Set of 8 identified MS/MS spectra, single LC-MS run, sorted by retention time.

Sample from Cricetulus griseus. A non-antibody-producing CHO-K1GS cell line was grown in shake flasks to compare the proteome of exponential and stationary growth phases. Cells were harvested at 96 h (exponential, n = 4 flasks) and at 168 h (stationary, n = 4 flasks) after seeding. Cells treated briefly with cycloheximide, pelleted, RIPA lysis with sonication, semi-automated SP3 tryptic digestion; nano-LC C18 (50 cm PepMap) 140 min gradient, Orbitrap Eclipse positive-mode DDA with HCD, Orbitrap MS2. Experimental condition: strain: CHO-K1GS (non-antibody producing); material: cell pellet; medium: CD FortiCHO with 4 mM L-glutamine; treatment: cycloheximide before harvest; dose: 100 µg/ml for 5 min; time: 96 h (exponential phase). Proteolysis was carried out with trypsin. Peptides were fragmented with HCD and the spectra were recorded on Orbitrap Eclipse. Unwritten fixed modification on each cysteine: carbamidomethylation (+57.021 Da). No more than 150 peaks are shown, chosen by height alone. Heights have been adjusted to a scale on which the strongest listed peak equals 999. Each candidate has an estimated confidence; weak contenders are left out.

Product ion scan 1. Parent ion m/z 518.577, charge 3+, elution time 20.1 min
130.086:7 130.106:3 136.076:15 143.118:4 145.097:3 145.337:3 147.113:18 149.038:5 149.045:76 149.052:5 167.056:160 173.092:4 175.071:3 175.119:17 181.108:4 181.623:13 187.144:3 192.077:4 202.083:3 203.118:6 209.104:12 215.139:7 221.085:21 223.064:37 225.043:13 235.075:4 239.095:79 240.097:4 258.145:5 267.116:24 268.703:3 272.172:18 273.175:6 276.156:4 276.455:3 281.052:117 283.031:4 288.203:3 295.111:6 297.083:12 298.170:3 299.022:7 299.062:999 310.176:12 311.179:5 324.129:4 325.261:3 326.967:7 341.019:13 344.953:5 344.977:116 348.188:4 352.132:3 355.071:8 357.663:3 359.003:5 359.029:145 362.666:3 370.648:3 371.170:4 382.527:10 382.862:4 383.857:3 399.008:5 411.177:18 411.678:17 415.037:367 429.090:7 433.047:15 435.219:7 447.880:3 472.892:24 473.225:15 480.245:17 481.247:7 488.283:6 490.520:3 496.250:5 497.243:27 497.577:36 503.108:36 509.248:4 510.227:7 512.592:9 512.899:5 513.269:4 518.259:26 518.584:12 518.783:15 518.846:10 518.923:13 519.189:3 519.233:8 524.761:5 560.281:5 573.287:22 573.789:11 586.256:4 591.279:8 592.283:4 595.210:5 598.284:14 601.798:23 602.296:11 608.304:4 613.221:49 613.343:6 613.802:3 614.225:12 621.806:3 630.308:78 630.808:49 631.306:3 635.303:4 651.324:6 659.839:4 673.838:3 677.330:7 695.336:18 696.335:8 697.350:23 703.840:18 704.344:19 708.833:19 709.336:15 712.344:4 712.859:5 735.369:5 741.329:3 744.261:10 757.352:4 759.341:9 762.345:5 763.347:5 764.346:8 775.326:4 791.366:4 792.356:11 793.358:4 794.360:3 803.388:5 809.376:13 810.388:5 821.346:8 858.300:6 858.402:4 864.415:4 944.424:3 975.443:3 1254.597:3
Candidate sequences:
* M(+15.99)FGGPGTSSRPSSNR: 90%
Modified residues: oxidation on M1; Chemical formula: C62H100N22O23S; Matched intensity: 11%; Protein: Vimentin (Vim, G3HHR3)
Fragment assignments:
ion	m/z
y1	175.119
a2	267.116
b2	295.111
b3	352.132
y9 2+	496.250
p-CH4SO 3+	497.243
p-CH4SO 3+ isotope	497.577
p-NH3 3+	512.899
y10 2+	524.761
y5	560.281
y11 2+	573.287
y11 2+ isotope	573.789
y12 2+	601.798
y12 2+ isotope	602.296
y13 2+	630.308
y13 2+ isotope	630.808
y13 2+ 2nd isotope	631.306
y14-NH3 2+	695.336
y14 2+	703.840
y14 2+ isotope	704.344
Probable second peptide in the scan: AHDSSDMNSQGFEK (3+, m/z 518.22): y1 147.113, b2 209.104, y2 276.156, b3 324.129, y4 480.245, y5 608.304, b6 613.221, b7 744.261, y7 809.376, b8 858.300

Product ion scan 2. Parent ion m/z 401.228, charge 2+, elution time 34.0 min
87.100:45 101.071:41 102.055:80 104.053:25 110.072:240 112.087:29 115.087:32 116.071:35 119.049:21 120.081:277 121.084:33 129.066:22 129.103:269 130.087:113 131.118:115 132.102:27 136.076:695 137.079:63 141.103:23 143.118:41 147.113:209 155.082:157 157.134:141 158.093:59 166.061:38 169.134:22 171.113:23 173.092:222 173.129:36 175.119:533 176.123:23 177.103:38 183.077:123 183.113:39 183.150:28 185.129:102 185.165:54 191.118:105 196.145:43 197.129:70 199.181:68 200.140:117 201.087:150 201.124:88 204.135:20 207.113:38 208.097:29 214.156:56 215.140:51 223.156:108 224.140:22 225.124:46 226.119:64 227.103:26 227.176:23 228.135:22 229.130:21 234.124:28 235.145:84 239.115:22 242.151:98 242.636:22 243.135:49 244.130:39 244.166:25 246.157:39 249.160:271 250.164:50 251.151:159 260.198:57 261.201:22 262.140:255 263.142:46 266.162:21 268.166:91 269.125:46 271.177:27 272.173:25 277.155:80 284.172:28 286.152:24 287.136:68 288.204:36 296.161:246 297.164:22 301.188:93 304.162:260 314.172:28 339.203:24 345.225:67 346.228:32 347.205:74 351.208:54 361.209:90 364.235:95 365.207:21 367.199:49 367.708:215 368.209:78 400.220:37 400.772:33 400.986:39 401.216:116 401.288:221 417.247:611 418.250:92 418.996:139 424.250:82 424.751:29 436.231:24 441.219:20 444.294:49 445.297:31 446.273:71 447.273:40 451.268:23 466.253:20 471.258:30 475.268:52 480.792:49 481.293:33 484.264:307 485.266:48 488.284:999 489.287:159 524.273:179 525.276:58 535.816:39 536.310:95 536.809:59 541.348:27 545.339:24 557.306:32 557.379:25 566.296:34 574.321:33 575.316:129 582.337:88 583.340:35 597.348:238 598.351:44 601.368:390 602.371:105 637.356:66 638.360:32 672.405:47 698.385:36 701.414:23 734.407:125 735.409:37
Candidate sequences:
* EALALER: 99%
Modified residues: none; Chemical formula: C34H60N10O12; Matched intensity: 32%; Protein: Lon protease homolog, mitochondrial (Lonp1, A0A9J7G0I4)
Fragment assignments:
ion	m/z
a1	102.055
Imm-R-NH3	112.087
y1-NH3	158.093
a2	173.092
y1	175.119
y1 isotope	176.123
b2-H2O	183.077
b2	201.087
y2-H2O	286.152
y2-NH3	287.136
b3-H2O	296.161
b3-H2O isotope	297.164
y5 2+	301.188
y2	304.162
b3	314.172
b4-H2O	367.199
y3	417.247
y3 isotope	418.250
y4-NH3	471.258
y4	488.284
y4 isotope	489.287
y5	601.368
y5 isotope	602.371
y6	672.405
Probable second peptide in the scan: LQILHIHTAR (3+, m/z 401.24): b2 242.151, y2 246.157, y3 347.205, y4 484.264, y5 597.348, y6 734.407

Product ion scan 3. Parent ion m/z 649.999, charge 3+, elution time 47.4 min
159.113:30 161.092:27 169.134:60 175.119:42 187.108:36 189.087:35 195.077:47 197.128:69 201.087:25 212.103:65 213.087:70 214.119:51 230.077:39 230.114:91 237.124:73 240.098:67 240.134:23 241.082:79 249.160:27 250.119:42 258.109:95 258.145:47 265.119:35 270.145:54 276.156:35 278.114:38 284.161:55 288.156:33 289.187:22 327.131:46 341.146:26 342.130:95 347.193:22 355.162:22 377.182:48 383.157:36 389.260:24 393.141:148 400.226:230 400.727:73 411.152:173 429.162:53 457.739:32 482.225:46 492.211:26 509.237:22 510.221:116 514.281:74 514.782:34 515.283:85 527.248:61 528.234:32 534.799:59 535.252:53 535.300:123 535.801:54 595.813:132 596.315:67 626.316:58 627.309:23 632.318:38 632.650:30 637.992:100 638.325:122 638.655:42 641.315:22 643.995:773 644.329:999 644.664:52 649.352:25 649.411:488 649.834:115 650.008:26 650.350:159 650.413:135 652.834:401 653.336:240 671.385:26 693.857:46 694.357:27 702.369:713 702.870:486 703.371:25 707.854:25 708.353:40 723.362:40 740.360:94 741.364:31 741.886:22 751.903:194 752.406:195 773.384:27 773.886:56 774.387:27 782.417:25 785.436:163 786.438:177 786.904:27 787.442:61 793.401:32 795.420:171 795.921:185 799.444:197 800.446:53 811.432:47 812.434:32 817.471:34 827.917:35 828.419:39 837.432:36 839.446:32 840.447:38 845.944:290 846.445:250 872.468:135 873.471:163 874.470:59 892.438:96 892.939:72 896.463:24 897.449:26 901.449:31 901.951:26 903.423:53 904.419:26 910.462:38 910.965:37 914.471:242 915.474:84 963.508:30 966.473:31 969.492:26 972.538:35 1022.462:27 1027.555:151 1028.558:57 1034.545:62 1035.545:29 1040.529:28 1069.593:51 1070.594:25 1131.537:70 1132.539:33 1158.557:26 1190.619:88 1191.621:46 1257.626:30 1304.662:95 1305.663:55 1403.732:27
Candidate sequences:
* QETSVVNYIDQRPAAEK: 99%
Modified residues: none; Chemical formula: C83H134N24O30; Matched intensity: 66%; Protein: Proton-activated chloride channel (Pacc1, A0A9J7G6V9)
Fragment assignments:
ion	m/z
int. SV-CO	159.113
int. TS-CO	161.092
int. SV	187.108
int. TS	189.087
int. AE	201.087
int. VN	214.119
a2	230.114
b2-H2O	240.098
int. PAA	240.134
b2-NH3	241.082
int. NY-CO	250.119
b2	258.109
y5 2+	258.145
int. TSV-H2O	270.145
y2	276.156
int. NY	278.114
int. TSV	288.156
b3-H2O	341.146
b3-NH3	342.130
y3	347.193
int. VNY	377.182
y7 2+	400.226
y7 2+ isotope	400.727
b4-NH3	429.162
y8 2+	457.739
y9 2+	514.281
y9 2+ isotope	514.782
y5	515.283
b5-H2O	527.248
b5-NH3	528.234
y10 2+	595.813
y10 2+ isotope	596.315
b6-H2O	626.316
p-H2O 3+	643.995
b6	644.329
y11 2+	652.834
y11 2+ isotope	653.336
y6	671.385
y12-NH3 2+	693.857
y12-NH3 2+ isotope	694.357
y12 2+	702.369
y12 2+ isotope	702.870
y12 2+ 2nd isotope	703.371
b12-H2O 2+	708.353
b7-H2O	740.360
b7-H2O isotope	741.364
y13 2+	751.903
y13 2+ isotope	752.406
y7-NH3	782.417
y14-NH3 2+	786.904
y14 2+	795.420
y14 2+ isotope	795.921
y7	799.444
y7 isotope	800.446
b15-H2O 2+	827.917
b15-H2O 2+ isotope	828.419
y15-NH3 2+	837.432
y15 2+	845.944
y15 2+ isotope	846.445
b16-H2O 2+	892.438
b16-H2O 2+ isotope	892.939
y8-H2O	896.463
y8-NH3	897.449
b16 2+	901.449
b16 2+ isotope	901.951
b8-H2O	903.423
y16 2+	910.462
y16 2+ isotope	910.965
y8	914.471
y8 isotope	915.474
y9	1027.555
y9 isotope	1028.558
b10-H2O	1131.537
b10-H2O isotope	1132.539
y10	1190.619
y10 isotope	1191.621
y11	1304.662
y11 isotope	1305.663
y12	1403.732

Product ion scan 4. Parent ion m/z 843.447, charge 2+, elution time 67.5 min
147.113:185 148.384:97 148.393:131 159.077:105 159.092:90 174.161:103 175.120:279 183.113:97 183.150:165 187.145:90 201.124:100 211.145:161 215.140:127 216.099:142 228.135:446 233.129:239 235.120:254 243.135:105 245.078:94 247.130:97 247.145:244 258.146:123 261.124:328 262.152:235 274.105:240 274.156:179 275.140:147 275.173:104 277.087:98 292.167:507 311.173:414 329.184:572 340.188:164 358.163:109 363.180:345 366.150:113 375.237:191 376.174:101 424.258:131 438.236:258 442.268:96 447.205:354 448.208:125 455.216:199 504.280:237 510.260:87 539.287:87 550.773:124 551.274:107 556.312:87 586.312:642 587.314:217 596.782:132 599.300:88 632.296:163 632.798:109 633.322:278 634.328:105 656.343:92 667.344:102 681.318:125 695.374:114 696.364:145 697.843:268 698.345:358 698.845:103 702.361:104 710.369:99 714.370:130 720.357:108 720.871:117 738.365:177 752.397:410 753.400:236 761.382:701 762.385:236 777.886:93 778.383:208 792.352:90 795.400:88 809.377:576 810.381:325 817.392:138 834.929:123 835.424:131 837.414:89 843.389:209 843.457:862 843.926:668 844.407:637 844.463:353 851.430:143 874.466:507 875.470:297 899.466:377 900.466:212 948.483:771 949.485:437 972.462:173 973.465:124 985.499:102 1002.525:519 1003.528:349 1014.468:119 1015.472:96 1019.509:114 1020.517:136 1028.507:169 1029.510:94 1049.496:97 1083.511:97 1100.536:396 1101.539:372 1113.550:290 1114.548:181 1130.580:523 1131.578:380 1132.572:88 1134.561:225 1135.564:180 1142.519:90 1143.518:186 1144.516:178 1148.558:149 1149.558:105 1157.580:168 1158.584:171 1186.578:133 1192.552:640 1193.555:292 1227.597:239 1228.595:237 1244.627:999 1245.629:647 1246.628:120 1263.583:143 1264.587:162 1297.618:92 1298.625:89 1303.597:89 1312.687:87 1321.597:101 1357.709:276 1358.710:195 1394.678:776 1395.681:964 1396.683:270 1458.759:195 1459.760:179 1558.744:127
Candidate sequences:
* INTLNQQIQEELSR: 99%
Modified residues: none; Chemical formula: C70H120N22O26; Matched intensity: 31%
Fragment assignments:
ion	m/z
y1	175.120
b2	228.135
y2	262.152
b3-H2O	311.173
b3	329.184
y3	375.237
b4-H2O	424.258
b4	442.268
y4	504.280
b5-NH3	539.287
b5	556.312
y5	633.322
y5 isotope	634.328
b6-NH3	667.344
y6	761.382
y6 isotope	762.385
b7-NH3	795.400
p-NH3 2+	834.929
p-NH3 2+ isotope	835.424
y7	874.466
y7 isotope	875.470
y8-NH3	985.499
y8	1002.525
y8 isotope	1003.528
y9-NH3	1113.550
y9-NH3 isotope	1114.548
y9	1130.580
y9 isotope	1131.578
y10-NH3	1227.597
y10-NH3 isotope	1228.595
y10	1244.627
y10 isotope	1245.629
y10 2nd isotope	1246.628
y11	1357.709
y11 isotope	1358.710
y12	1458.759
y12 isotope	1459.760
Probable second peptide in the scan: KYPYWPHQPIEDL (2+, m/z 843.42): y2 247.130, b2 292.167, y3 376.174, y5 586.312, y6 714.370, b5 738.365, y7 851.430, y8 948.483, b8 1100.536, y9 1134.561, y10 1297.618, y11 1394.678

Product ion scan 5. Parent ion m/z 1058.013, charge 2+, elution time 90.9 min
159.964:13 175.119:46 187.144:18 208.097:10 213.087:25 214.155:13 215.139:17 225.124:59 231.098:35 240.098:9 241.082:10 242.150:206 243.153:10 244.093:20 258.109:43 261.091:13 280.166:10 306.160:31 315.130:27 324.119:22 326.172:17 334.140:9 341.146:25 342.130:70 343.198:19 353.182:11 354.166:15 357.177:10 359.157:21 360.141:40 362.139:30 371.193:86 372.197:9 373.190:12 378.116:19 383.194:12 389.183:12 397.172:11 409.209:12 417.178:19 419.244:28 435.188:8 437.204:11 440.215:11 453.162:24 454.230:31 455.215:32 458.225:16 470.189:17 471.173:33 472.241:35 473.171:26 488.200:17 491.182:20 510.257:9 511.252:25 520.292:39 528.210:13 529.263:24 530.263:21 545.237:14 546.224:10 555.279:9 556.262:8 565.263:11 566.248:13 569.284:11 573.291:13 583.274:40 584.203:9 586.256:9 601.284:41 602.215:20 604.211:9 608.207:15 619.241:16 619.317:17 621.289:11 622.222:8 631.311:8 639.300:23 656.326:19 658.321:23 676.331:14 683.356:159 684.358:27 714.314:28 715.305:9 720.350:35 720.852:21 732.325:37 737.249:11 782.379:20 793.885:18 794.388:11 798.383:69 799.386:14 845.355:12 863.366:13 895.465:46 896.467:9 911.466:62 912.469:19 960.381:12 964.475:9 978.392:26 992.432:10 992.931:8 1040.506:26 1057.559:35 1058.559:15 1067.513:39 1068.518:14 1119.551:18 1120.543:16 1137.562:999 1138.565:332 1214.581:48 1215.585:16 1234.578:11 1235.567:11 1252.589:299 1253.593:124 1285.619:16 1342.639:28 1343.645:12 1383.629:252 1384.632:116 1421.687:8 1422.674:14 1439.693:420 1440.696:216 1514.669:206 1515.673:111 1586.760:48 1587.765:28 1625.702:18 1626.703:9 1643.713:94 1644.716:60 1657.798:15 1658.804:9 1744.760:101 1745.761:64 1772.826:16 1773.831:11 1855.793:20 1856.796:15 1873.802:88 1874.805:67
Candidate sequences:
* TLQDAFPGAFGDLYTQNTR: 99%
Modified residues: none; Chemical formula: C94H139N25O31; Matched intensity: 22%
Fragment assignments:
ion	m/z
y1	175.119
a2	187.144
b2	215.139
int. QDA	315.130
b3-NH3	326.172
int. DAF	334.140
b3	343.198
int. LQD	357.177
y3-H2O	372.197
int. AFPG	373.190
b4-H2O	440.215
b4	458.225
b5-H2O	511.252
b5	529.263
int. PGAFGD	545.237
y5	619.317
b6-H2O	658.321
b6	676.331
y13 2+	720.350
y13 2+ isotope	720.852
y6	782.379
y14 2+	793.885
y14 2+ isotope	794.388
y7	895.465
y7 isotope	896.467
y9	1067.513
y9 isotope	1068.518
y10	1214.581
y10 isotope	1215.585
y11	1285.619
y12	1342.639
y12 isotope	1343.645
y13-H2O	1421.687
y13-NH3	1422.674
y13	1439.693
y13 isotope	1440.696
y14	1586.760
y14 isotope	1587.765
y15	1657.798
y15 isotope	1658.804
y16	1772.826
y16 isotope	1773.831

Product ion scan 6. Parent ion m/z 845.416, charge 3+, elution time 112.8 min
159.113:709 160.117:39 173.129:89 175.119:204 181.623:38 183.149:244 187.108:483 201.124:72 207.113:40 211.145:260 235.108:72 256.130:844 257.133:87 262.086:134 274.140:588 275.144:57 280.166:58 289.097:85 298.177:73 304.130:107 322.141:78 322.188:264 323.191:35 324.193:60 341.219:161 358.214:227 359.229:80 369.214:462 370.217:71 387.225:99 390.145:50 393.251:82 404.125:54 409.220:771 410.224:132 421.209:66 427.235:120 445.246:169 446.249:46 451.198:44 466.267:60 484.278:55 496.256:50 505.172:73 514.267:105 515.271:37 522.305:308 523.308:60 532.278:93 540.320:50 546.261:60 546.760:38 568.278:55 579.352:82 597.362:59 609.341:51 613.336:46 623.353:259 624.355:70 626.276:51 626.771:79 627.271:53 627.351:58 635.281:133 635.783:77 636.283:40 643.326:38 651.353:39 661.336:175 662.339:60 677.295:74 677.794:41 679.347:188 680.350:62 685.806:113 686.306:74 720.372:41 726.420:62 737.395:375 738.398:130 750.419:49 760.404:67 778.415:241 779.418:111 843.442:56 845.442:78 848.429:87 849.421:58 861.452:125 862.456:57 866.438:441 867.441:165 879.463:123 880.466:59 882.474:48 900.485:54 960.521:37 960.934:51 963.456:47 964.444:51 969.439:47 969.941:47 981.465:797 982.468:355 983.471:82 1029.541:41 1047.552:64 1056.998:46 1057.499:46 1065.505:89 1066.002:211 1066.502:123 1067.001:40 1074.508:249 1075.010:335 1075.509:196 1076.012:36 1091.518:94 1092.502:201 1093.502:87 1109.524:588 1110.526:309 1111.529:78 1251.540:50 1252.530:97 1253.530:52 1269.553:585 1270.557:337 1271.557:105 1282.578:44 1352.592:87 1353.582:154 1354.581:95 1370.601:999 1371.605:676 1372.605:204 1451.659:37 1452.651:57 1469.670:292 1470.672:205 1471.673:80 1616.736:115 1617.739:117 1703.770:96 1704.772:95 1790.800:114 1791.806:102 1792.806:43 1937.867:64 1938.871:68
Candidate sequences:
* SVSLPIFSSFVTCQDENTLSFR: 99%
Modified residues: only the fixed ones; Chemical formula: C112H172N28O37S; Matched intensity: 88%; Protein: Ribosomal L1 domain-containing protein 1 (Rsl1d1, G3GWL7)
Fragment assignments:
ion	m/z
a2	159.113
a2 isotope	160.117
int. SL-CO	173.129
y1	175.119
int. LP-CO	183.149
b2	187.108
int. SL	201.124
int. FS-CO	207.113
int. LP	211.145
int. FS	235.108
b3-H2O	256.130
b3-H2O isotope	257.133
int. TC	262.086
b3	274.140
b3 isotope	275.144
int. SLP-H2O	280.166
int. CQ	289.097
int. SLP	298.177
int. FSS-H2O	304.130
int. FSS	322.141
y2	322.188
y2 isotope	323.191
int. PIF	358.214
a4	359.229
b4-H2O	369.214
b4-H2O isotope	370.217
b4	387.225
int. TCQ	390.145
int. CQD	404.125
y3	409.220
y3 isotope	410.224
int. SSFV	421.209
int. PIFS	445.246
int. PIFS isotope	446.249
b5-H2O	466.267
b5	484.278
int. TCQD	505.172
y4	522.305
y4 isotope	523.308
int. PIFSS	532.278
y9-H2O 2+	546.261
y9-H2O 2+ isotope	546.760
b6-H2O	579.352
b6	597.362
y5	623.353
y5 isotope	624.355
y10-H2O 2+	626.276
y10-NH3 2+	626.771
y10-NH3 2+ isotope	627.271
y10 2+	635.281
y10 2+ isotope	635.783
y10 2+ 2nd isotope	636.283
y11-NH3 2+	677.295
y11-NH3 2+ isotope	677.794
int. PIFSSF	679.347
int. PIFSSF isotope	680.350
y11 2+	685.806
y11 2+ isotope	686.306
y6-NH3	720.372
b7-H2O	726.420
y6	737.395
y6 isotope	738.398
y7-H2O	848.429
y7	866.438
y7 isotope	867.441
b9-H2O	900.485
y16-NH3 2+	960.934
y8-H2O	963.456
y8-NH3	964.444
y16 2+	969.439
y16 2+ isotope	969.941
y8	981.465
y8 isotope	982.468
y8 2nd isotope	983.471
b10-H2O	1047.552
y18-H2O 2+	1065.505
y18-NH3 2+	1066.002
y18-NH3 2+ isotope	1066.502
y18-NH3 2+ 2nd isotope	1067.001
y18 2+	1074.508
y18 2+ isotope	1075.010
y18 2+ 2nd isotope	1075.509
y18 2+ 3rd isotope	1076.012
y9-H2O	1091.518
y9-NH3	1092.502
y9-NH3 isotope	1093.502
y9	1109.524
y9 isotope	1110.526
y9 2nd isotope	1111.529
y10-H2O	1251.540
y10-NH3	1252.530
y10-NH3 isotope	1253.530
y10	1269.553
y10 isotope	1270.557
y10 2nd isotope	1271.557
y11-H2O	1352.592
y11-NH3	1353.582
y11-NH3 isotope	1354.581
y11	1370.601
y11 isotope	1371.605
y11 2nd isotope	1372.605
y12-H2O	1451.659
y12-NH3	1452.651
y12	1469.670
y12 isotope	1470.672
y12 2nd isotope	1471.673
y13	1616.736
y13 isotope	1617.739
y14	1703.770
y14 isotope	1704.772
y15	1790.800
y15 isotope	1791.806
y15 2nd isotope	1792.806
y16	1937.867
y16 isotope	1938.871

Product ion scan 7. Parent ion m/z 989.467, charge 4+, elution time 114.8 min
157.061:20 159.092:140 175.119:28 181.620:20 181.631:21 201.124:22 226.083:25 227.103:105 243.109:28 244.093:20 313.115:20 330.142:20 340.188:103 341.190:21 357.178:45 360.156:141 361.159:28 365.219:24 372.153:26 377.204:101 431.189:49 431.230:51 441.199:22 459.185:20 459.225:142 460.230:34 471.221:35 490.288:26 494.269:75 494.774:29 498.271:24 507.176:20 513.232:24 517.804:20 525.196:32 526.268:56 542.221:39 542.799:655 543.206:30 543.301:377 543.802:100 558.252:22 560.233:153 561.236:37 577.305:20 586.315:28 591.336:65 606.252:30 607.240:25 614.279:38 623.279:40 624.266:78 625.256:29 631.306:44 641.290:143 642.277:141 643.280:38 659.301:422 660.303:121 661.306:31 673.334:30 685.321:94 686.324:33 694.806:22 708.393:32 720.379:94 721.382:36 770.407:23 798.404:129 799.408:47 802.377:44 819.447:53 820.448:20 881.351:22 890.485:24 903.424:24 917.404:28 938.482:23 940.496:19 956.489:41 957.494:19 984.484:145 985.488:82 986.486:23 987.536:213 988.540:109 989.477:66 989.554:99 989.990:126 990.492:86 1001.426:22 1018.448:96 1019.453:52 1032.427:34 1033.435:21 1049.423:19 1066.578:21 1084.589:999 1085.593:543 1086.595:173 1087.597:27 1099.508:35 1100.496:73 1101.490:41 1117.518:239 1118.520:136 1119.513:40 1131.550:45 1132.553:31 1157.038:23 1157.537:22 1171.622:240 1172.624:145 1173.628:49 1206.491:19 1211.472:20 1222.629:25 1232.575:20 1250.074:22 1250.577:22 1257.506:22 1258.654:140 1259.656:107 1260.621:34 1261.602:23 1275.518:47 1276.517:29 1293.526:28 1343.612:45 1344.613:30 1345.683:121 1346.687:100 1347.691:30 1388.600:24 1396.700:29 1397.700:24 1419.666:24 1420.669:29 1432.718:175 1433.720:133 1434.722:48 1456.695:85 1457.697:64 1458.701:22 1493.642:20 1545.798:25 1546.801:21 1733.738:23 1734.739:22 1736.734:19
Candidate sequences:
* TSNQEVPFDVPELWFEDDSSSLSSSSPPAVETITEK: 99%
Modified residues: none; Chemical formula: C173H260N40O66; Matched intensity: 79%; Protein: Leucine-rich PPR motif-containing protein, mitochondrial (Lrpprc, G3GV47)
Fragment assignments:
ion	m/z
Imm-W	159.092
int. SL	201.124
int. PE	227.103
int. NQ	243.109
int. SNQ	330.142
int. PEL	340.188
int. PEL isotope	341.190
int. QEV	357.178
int. PFD	360.156
int. PFD isotope	361.159
int. PPAV	365.219
int. NQE	372.153
y3	377.204
b4	431.189
int. DVPE	441.199
int. SNQE	459.185
int. VPFD	459.225
int. VPFD isotope	460.230
int. NQEV	471.221
y4	490.288
y9 2+	494.269
y9 2+ isotope	494.774
int. FEDD	507.176
int. PELW	526.268
b5-H2O	542.221
y10 2+	542.799
b5-NH3	543.206
y10 2+ isotope	543.301
y10 2+ 2nd isotope	543.802
b5	560.233
b5 isotope	561.236
y11-H2O 2+	577.305
y11 2+	586.315
y5	591.336
a6	631.306
b6-H2O	641.290
b6-NH3	642.277
b6-NH3 isotope	643.280
b6	659.301
b6 isotope	660.303
b6 2nd isotope	661.306
int. PELWF	673.334
int. PFDVPE	685.321
int. PFDVPE isotope	686.324
y6	720.379
y6 isotope	721.382
int. PELWFE	802.377
y7	819.447
y7 isotope	820.448
y8	890.485
b8	903.424
y9	987.536
y9 isotope	988.540
b9-NH3	1001.426
b9	1018.448
b9 isotope	1019.453
y10-H2O	1066.578
y10	1084.589
y10 isotope	1085.593
y10 2nd isotope	1086.595
y10 3rd isotope	1087.597
b10-H2O	1099.508
b10-NH3	1100.496
b10-NH3 isotope	1101.490
b10	1117.518
b10 isotope	1118.520
y22 2+	1157.038
y22 2+ isotope	1157.537
y11	1171.622
y11 isotope	1172.624
y11 2nd isotope	1173.628
y23 2+	1250.074
y23 2+ isotope	1250.577
y12	1258.654
y12 isotope	1259.656
b12	1343.612
b12 isotope	1344.613
y13	1345.683
y13 isotope	1346.687
y13 2nd isotope	1347.691
y26 2+	1419.666
y14	1432.718
y14 isotope	1433.720
y14 2nd isotope	1434.722
b13	1456.695
b13 isotope	1457.697
b13 2nd isotope	1458.701
y15	1545.798
y15 isotope	1546.801

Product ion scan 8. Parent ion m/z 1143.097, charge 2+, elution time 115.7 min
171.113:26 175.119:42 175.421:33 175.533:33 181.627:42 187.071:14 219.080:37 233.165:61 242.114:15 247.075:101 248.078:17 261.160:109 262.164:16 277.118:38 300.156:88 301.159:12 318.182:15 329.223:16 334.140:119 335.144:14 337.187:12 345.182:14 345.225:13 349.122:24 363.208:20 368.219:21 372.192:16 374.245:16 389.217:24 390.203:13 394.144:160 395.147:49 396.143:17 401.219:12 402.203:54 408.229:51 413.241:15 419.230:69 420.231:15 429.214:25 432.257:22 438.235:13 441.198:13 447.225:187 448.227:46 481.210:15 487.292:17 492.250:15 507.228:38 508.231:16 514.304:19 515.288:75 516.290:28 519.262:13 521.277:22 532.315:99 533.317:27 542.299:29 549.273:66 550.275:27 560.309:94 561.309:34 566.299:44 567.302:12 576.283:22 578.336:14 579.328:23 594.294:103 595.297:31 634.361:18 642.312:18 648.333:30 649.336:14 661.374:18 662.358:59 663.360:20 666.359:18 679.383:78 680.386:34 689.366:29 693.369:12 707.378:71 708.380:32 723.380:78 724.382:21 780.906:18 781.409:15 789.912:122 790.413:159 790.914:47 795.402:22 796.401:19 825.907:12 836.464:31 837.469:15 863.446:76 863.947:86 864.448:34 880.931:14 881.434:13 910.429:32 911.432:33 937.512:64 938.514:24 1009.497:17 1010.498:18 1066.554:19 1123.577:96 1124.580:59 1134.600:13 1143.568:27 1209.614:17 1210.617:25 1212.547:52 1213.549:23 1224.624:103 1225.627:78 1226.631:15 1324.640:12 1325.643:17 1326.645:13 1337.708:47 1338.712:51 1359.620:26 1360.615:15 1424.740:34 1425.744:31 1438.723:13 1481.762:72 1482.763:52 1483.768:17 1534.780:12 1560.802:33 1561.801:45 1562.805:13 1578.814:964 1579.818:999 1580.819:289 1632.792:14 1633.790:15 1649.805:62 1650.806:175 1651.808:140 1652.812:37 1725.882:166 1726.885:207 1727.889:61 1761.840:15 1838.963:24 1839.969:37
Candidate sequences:
* LGEFLFPGSLTGETLGSFSGLR: 99%
Modified residues: none; Chemical formula: C105H161N25O32; Matched intensity: 71%
Fragment assignments:
ion	m/z
b2	171.113
y1	175.119
int. GE	187.071
int. FL-CO	233.165
int. PGS	242.114
int. FL	261.160
int. FL isotope	262.164
int. EF	277.118
b3	300.156
b3 isotope	301.159
int. GEF	334.140
int. GEF isotope	335.144
y3	345.225
int. EFL-H2O	372.192
int. EFL	390.203
int. FLF	408.229
a4	419.230
a4 isotope	420.231
b4-H2O	429.214
y4	432.257
b4	447.225
b4 isotope	448.227
a5	532.315
a5 isotope	533.317
b5-H2O	542.299
b5	560.309
b5 isotope	561.309
y5	579.328
y6	666.359
a6	679.383
a6 isotope	680.386
b6-H2O	689.366
b6	707.378
b6 isotope	708.380
y7	723.380
y7 isotope	724.382
y16-H2O 2+	780.906
y16-H2O 2+ isotope	781.409
y16 2+	789.912
y16 2+ isotope	790.413
y16 2+ 2nd isotope	790.914
y8	836.464
y8 isotope	837.469
y17 2+	863.446
y17 2+ isotope	863.947
y17 2+ 2nd isotope	864.448
y9	937.512
y9 isotope	938.514
y10	1066.554
y11	1123.577
y11 isotope	1124.580
y12	1224.624
y12 isotope	1225.627
y12 2nd isotope	1226.631
y13	1337.708
y13 isotope	1338.712
y14	1424.740
y14 isotope	1425.744
y15	1481.762
y15 isotope	1482.763
y15 2nd isotope	1483.768
y16-H2O	1560.802
y16-NH3	1561.801
y16-NH3 isotope	1562.805
y16	1578.814
y16 isotope	1579.818
y16 2nd isotope	1580.819
y17	1725.882
y17 isotope	1726.885
y17 2nd isotope	1727.889
y18	1838.963
y18 isotope	1839.969
Probable second peptide in the scan: DMFLQPDLDSLVDFSTANQK (2+, m/z 1142.55): b2 247.075, y3 389.217, b3 394.144, b4 507.228, y6 648.333, y7 795.402, y8 910.429, y9 1009.497, y11 1209.614, y12 1324.640, y15 1649.805